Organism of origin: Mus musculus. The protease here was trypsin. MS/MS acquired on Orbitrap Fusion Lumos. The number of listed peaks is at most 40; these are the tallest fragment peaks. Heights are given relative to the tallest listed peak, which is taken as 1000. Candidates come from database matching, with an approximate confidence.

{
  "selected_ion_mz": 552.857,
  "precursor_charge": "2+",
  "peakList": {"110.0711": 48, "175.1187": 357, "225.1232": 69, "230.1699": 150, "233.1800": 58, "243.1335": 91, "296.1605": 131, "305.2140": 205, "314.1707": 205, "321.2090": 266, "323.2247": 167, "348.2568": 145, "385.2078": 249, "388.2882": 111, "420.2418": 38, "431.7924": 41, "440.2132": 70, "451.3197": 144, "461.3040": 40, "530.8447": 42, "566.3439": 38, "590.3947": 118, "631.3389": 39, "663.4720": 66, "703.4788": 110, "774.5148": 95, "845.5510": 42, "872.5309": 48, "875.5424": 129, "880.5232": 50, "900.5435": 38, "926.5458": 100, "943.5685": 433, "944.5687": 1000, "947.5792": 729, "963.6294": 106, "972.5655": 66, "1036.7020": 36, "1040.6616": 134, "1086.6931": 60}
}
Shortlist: {"[+42.0106]-VTAALK[+304.2071]R": "very strong"}
Mods: acetylation on the N-terminus and a TMTpro tag on K6
Theoretical neutral mass: 1103.6987 Da
Share of listed intensity explained: 30%
Bonds covered: 5 of 6
Protein's organism: Mus musculus
Precursor neutral mass: 1103.699 Da
Labelled peaks: 175.1187 (y1), 431.7924 (y5^2), 963.6294 (y6), 243.1335 (b2), 314.1707 (b3), 385.2078 (b4), 590.3947 (y2-17), 703.4788 (y3-17), 774.5148 (y4-17), 845.5510 (y5-17), 225.1232 (b2-18), 296.1605 (b3-18), 305.2140 (cleaved tag)